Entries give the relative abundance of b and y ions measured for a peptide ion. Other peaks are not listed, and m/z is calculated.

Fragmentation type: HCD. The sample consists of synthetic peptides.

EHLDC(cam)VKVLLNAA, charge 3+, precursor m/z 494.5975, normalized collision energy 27
161.092 = 358 <y2>
267.109 = 290 <b2>
275.135 = 27 <y3>
328.129 = 7 <b5(2+)>
380.193 = 138 <b3>
441.711 = 31 <b7(2+)>
491.245 = 265 <b8(2+)>
495.220 = 162 <b4>
547.787 = 999 <b9(2+)>
604.329 = 363 <b10(2+)>
608.342 = 9 <y11(2+)>
655.250 = 143 <b5>
661.350 = 245 <b11(2+)>
696.869 = 47 <b12(2+)>
754.319 = 438 <b6>
882.414 = 59 <b7>
981.482 = 43 <b8>
1094.566 = 37 <b9>

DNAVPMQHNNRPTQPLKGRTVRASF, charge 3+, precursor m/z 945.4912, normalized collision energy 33
230.077 = 624 <b2>
301.114 = 999 <b3>
400.183 = 74 <b4>
447.251 = 15 <y8(2+)>
616.367 = 30 <y11(2+)>
680.373 = 34 <y6>
680.396 = 34 <y12(2+)>
779.447 = 84 <y14(2+)>
857.497 = 12 <y15(2+)>
893.495 = 12 <y8>
914.519 = 14 <y16(2+)>
971.540 = 23 <y17(2+)>
1040.070 = 28 <y18(2+)>
1169.619 = 18 <y20(2+)>
1218.146 = 290 <y21(2+)>

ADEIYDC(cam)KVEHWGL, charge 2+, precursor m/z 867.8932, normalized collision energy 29
132.102 = 39 <y1>
187.071 = 400 <b2>
316.114 = 999 <b3>
375.203 = 172 <y3>
429.198 = 220 <b4>
512.262 = 230 <y4>
641.304 = 93 <y5>
653.798 = 214 <y10(2+)>
680.796 = 229 <b11(2+)>
710.340 = 138 <y11(2+)>
740.373 = 94 <y6>
773.835 = 110 <b12(2+)>
774.861 = 113 <y12(2+)>
802.346 = 122 <b13(2+)>
1028.498 = 188 <y8>
1094.482 = 56 <b9>
1143.525 = 376 <y9>
1223.525 = 162 <b10>
1306.589 = 546 <y10>
1360.584 = 228 <b11>
1419.673 = 71 <y11>

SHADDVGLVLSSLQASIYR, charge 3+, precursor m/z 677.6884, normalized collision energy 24
175.119 = 108 <y1>
338.182 = 208 <y2>
398.185 = 262 <b8(2+)>
447.719 = 457 <b9(2+)>
451.266 = 121 <y3>
504.261 = 425 <b10(2+)>
538.298 = 374 <y4>
547.777 = 107 <b11(2+)>
569.317 = 133 <y10(2+)>
609.336 = 432 <y5>
618.851 = 126 <y11(2+)>
625.258 = 134 <b6>
737.394 = 609 <y6>
747.383 = 197 <b15(2+)>
795.363 = 675 <b8>
850.478 = 281 <y7>
894.432 = 999 <b9>
937.510 = 349 <y8>
1007.516 = 218 <b10>
1024.542 = 634 <y9>
1137.626 = 342 <y10>

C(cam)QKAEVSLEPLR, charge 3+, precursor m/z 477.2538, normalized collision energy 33
175.119 = 255 <y1>
193.132 = 95 <y3(2+)>
209.099 = 8 <b3(2+)>
288.203 = 47 <y2>
289.096 = 105 <b2>
309.139 = 24 <b5(2+)>
314.195 = 9 <y5(2+)>
358.673 = 27 <b6(2+)>
385.256 = 999 <y3>
402.189 = 33 <b7(2+)>
417.191 = 27 <b3>
458.731 = 6 <b8(2+)>
488.229 = 80 <b4>
514.298 = 639 <y4>
523.253 = 22 <b9(2+)>
617.271 = 227 <b5>
627.382 = 340 <y5>
714.414 = 424 <y6>
803.372 = 95 <b7>
813.483 = 33 <y7>
916.456 = 19 <b8>
942.525 = 8 <y8>
1013.563 = 8 <y9>

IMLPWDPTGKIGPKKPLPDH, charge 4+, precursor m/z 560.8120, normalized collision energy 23
156.077 = 108 <y1>
245.132 = 367 <b2>
289.650 = 12 <y5(2+)>
353.698 = 14 <y6(2+)>
358.216 = 96 <b3>
368.156 = 10 <y3>
495.624 = 115 <y14(3+)>
578.293 = 16 <y5>
595.993 = 33 <y16(3+)>
628.344 = 999 <y17(3+)>
666.039 = 595 <y18(3+)>
709.719 = 101 <y19(3+)>
742.933 = 54 <y14(2+)>
756.375 = 14 <b6>
800.446 = 37 <y15(2+)>
893.486 = 14 <y16(2+)>
942.012 = 17 <y17(2+)>

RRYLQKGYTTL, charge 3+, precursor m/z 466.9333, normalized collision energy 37
132.102 = 999 <y1>
157.108 = 57 <b2(2+)>
233.150 = 658 <y2>
238.640 = 27 <b3(2+)>
295.182 = 68 <b4(2+)>
313.210 = 57 <b2>
359.211 = 263 <b5(2+)>
423.259 = 382 <b6(2+)>
451.770 = 667 <b7(2+)>
462.263 = 34 <y8(2+)>
476.273 = 50 <b3>
533.301 = 714 <b8(2+)>
543.795 = 31 <y9(2+)>
583.825 = 569 <b9(2+)>
589.357 = 177 <b4>
634.349 = 433 <b10(2+)>
717.415 = 310 <b5>
902.532 = 75 <b7>

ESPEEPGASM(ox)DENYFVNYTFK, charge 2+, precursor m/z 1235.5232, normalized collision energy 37
147.113 = 502 <y1>
217.082 = 119 <b2>
294.181 = 931 <y2>
314.135 = 160 <b3>
395.229 = 756 <y3>
443.177 = 246 <b4>
558.292 = 522 <y4>
572.220 = 118 <b5>
672.335 = 999 <y5>
771.404 = 472 <y6>
797.331 = 37 <b8>
918.472 = 540 <y7>
949.917 = 117 <y16(2+)>
1081.535 = 234 <y8>
1195.578 = 189 <y9>
1324.621 = 143 <y10>
1439.648 = 101 <y11>
1673.715 = 34 <y13>

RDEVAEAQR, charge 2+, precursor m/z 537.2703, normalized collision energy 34
175.119 = 999 <y1>
272.135 = 101 <b2>
286.145 = 112 <b5(2+)>
374.215 = 388 <y3>
401.178 = 210 <b3>
500.246 = 75 <b4>
503.257 = 79 <y4>
571.283 = 125 <b5>
574.294 = 69 <y5>
673.363 = 465 <y6>
700.326 = 691 <b6>
771.363 = 446 <b7>
802.405 = 258 <y7>
899.422 = 362 <b8>
917.432 = 374 <y8>